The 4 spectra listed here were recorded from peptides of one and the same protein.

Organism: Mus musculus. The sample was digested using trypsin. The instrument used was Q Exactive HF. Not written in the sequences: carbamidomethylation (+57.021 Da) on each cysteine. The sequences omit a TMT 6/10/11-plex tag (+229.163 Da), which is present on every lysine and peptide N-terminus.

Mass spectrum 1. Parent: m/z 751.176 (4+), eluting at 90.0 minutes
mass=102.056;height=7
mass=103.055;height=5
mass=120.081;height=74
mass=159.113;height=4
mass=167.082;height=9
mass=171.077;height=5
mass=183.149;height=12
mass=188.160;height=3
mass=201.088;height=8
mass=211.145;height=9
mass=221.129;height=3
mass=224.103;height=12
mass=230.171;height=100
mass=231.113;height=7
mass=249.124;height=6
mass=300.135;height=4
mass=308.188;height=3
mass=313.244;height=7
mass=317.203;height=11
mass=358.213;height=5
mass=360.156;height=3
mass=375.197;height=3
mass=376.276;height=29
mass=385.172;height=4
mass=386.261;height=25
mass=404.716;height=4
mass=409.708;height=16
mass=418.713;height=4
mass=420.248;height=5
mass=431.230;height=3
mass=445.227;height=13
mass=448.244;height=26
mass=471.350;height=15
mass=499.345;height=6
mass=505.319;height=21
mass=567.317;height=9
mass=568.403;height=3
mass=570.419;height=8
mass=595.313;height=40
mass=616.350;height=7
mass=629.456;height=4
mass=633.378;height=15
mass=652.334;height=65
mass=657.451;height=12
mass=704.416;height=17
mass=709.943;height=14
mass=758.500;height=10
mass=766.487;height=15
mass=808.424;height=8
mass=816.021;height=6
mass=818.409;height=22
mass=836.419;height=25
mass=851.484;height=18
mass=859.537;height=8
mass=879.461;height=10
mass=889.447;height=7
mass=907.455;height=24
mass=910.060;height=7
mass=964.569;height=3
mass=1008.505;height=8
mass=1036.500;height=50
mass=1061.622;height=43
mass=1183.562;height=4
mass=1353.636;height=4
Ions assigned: {"376.276": "y1 +K", "505.319": "y2 +E", "633.378": "y3 +Q", "704.416": "y4 +A", "851.484": "y5 +F", "964.569": "y6 +I", "1061.622": "y7 +P", "709.943": "y8 2+ +K", "766.487": "y9 2+ +L", "816.021": "y10 2+ +V", "859.537": "y11 2+ +S", "910.060": "y12 2+ +T", "317.203": "b1 +S", "448.244": "b2 +M", "595.313": "b3 +F", "652.334": "b4 +G", "836.419": "b6 +PS", "907.455": "b7 +A", "1036.500": "b8 +E", "1183.562": "b9 +F", "616.350": "y3-NH3", "308.188": "y3-H2O 2+", "818.409": "b6-H2O", "889.447": "b7-H2O", "1353.636": "b11-H2O", "420.248": "a2", "567.317": "a3", "808.424": "a6", "879.461": "a7", "1008.505": "a8", "183.149": "int PI-CO", "201.088": "int AE", "211.145": "int PI", "221.129": "int FT-CO", "231.113": "int FT-H2O", "249.124": "int FT", "358.213": "int PIF", "385.172": "int PSAE", "471.350": "int LK", "568.403": "int LKP", "570.419": "int VLK", "657.451": "int SVLK", "102.056": "immonium E", "120.081": "immonium F", "230.171": "tag ion"}
Best hit: SMFGPSAEFTSVLKPIFAQEK - confident, 99%

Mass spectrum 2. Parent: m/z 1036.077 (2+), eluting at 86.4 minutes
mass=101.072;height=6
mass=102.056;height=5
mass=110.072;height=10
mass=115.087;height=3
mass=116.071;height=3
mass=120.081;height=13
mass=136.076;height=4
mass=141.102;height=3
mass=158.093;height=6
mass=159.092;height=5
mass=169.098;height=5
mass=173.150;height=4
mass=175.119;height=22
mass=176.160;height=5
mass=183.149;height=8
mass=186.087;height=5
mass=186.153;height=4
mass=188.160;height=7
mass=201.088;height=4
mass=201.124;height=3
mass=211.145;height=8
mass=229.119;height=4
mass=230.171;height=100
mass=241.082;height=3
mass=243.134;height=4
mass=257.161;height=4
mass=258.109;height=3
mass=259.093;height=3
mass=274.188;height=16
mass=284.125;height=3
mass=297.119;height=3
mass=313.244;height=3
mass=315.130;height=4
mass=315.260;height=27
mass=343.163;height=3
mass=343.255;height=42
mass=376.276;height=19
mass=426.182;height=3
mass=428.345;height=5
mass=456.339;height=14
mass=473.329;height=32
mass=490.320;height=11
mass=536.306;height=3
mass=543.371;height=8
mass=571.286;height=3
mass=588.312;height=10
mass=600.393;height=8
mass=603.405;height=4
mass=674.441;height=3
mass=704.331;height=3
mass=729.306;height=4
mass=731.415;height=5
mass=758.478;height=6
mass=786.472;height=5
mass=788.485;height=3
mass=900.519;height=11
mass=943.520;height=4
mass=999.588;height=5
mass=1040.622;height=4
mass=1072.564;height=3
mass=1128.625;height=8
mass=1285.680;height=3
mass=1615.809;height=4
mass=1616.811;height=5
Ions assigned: {"175.119": "y1 +R", "274.188": "y2 +V", "588.312": "y5 +QGE", "943.520": "y8 +ILE", "1072.564": "y9 +E", "1285.680": "y11 +NV", "1615.809": "y14 +SGW", "343.255": "b1 +L", "456.339": "b2 +I", "543.371": "b3 +S", "600.393": "b4 +G", "786.472": "b5 +W", "900.519": "b6 +N", "999.588": "b7 +V", "1128.625": "b8 +E", "158.093": "y1-NH3", "257.161": "y2-NH3", "571.286": "y5-NH3", "315.260": "a1", "428.345": "a2", "758.478": "a5", "297.119": "int EQG-H2O", "315.130": "int EQG", "343.163": "int NVE", "101.072": "immonium Q", "102.056": "immonium E", "159.092": "immonium W", "230.171": "tag ion", "1616.811": "y14 isotope"}
Best hit: LISGWNVEILEQGEVR - confident, 99%

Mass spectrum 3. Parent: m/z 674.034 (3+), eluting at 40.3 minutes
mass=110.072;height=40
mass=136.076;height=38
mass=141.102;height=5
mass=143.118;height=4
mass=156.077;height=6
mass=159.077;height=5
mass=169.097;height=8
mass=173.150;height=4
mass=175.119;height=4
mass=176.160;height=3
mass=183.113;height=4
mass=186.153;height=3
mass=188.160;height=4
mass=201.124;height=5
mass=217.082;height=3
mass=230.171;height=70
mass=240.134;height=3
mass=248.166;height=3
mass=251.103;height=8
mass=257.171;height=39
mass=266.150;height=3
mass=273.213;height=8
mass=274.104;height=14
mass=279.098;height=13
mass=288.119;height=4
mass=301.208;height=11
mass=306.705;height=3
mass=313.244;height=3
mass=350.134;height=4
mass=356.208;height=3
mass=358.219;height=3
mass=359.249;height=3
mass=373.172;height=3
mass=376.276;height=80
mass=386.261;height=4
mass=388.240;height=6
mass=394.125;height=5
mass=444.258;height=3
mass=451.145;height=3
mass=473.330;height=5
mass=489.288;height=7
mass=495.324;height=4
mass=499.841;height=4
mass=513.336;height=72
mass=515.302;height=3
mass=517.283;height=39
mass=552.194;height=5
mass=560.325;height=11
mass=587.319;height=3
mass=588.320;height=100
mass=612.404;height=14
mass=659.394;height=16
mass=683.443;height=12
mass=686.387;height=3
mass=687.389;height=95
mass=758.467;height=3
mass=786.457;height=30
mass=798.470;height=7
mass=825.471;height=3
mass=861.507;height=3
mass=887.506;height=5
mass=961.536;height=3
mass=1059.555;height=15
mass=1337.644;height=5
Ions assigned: {"376.276": "y1 +K", "513.336": "y2 +H", "257.171": "y2 2+", "612.404": "y3 +V", "306.705": "y3 2+", "683.443": "y4 +A", "798.470": "y5 +D", "961.536": "y6 +Y", "301.208": "b1 +A", "388.240": "b2 +S", "517.283": "b3 +E", "588.320": "b4 +A", "687.389": "b5 +V", "786.457": "b6 +V", "887.506": "b7 +T", "1059.555": "b9 +GD", "1337.644": "b11 +YD", "359.249": "y1-NH3", "495.324": "y2-H2O", "273.213": "a1", "489.288": "a3", "560.325": "a4", "659.394": "a5", "758.467": "a6", "159.077": "int TG", "183.113": "int VT-H2O", "201.124": "int VT", "217.082": "int SE", "251.103": "int DY-CO", "274.104": "int TGD", "279.098": "int DY", "288.119": "int SEA", "350.134": "int YDA", "373.172": "int VTGD", "394.125": "int DYD", "451.145": "int GDYD", "110.072": "immonium H", "136.076": "immonium Y", "230.171": "tag ion"}
Best hit: ASEAVVTGDYDAVHK - confident, 99%

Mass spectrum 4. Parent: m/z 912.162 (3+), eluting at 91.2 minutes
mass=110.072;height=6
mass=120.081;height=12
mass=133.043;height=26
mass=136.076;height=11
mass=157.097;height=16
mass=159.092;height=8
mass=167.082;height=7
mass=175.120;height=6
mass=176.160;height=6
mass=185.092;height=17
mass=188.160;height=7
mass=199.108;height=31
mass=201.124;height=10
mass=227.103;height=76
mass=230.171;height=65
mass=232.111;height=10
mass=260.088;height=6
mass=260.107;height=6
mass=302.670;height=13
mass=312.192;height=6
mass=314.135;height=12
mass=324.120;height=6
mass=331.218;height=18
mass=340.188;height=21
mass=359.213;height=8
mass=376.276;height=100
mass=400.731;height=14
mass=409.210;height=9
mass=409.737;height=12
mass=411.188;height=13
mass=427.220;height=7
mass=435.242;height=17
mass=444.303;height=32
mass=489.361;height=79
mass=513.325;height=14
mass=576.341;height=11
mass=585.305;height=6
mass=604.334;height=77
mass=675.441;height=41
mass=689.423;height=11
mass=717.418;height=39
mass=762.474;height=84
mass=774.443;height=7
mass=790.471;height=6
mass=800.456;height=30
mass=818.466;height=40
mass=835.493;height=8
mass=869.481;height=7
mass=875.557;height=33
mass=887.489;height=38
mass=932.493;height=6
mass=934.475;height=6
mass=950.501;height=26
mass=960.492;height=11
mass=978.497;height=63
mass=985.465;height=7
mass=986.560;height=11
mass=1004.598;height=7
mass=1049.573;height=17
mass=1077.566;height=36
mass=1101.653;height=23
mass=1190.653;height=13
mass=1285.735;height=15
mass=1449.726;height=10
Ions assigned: {"376.276": "y1 +K", "489.361": "y2 +L", "675.441": "y3 +W", "762.474": "y4 +S", "875.557": "y5 +I", "1004.598": "y6 +E", "1101.653": "y7 +P", "1285.735": "y9 +PS", "331.218": "b1 +T", "444.303": "b2 +L", "604.334": "b3 +C", "717.418": "b4 +L", "818.466": "b5 +T", "978.497": "b6 +C", "1077.566": "b7 +V", "1190.653": "b8 +I", "1449.726": "b11 +SGD", "950.501": "y15-NH3 2+", "800.456": "b5-H2O", "960.492": "b6-H2O", "576.341": "a3", "689.423": "a4", "790.471": "a5", "1049.573": "a7", "157.097": "int PS-CO", "167.082": "int PS-H2O", "185.092": "int PS", "199.108": "int PE-CO", "201.124": "int IS", "227.103": "int PE", "232.111": "int CV-CO", "260.088": "int SGD", "260.107": "int CV", "314.135": "int SPE", "340.188": "int PEI", "411.188": "int PSPE", "427.220": "int SPEI", "133.043": "immonium C(cam)", "159.092": "immonium W", "230.171": "tag ion"}
Best hit: TLCLTCVISGDPSPEISWLK - confident, 99%

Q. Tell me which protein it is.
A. Myomesin-3 (Myom3, A2ABU4).

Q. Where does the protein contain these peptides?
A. SMFGPSAEFTSVLKPIFAQEK (265-285), ASEAVVTGDYDAVHK (462-476), LISGWNVEILEQGEVR (1010-1025), TLCLTCVISGDPSPEISWLK (1353-1372).

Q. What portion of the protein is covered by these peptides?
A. Of the 1439 residues in the protein, the peptides cover 72, or 5%.